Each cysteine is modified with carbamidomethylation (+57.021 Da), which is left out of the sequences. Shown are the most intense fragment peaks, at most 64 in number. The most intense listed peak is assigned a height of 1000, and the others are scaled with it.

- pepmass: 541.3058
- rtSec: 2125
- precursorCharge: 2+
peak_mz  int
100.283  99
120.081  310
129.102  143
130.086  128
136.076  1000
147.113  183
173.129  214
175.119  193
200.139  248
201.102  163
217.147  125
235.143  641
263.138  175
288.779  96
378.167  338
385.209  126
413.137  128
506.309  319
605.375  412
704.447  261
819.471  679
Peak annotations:
120.081  immonium F
136.076  immonium Y
175.119  y1
235.143  a2
263.138  b2
378.167  b3
385.209  internal-DVVA
506.309  y4
605.375  y5
704.447  y6
819.471  y7
Peptide candidates:
1) VYDVVALFR	near certain
Mass error: +0.2 ppm; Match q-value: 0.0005; Species: Anncaliia algerae

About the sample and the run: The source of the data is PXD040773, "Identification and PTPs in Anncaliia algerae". The sample was taken from Anncaliia algerae. Sample details: material: purified polar tubes from germinated spores; extract: sequential extract: 2.5% SDS, then 2.5% SDS with 100 mM DTT. The peptides come from proteins digested with trypsin. Instrument used: Q Exactive HF. Fragmentation used: HCD.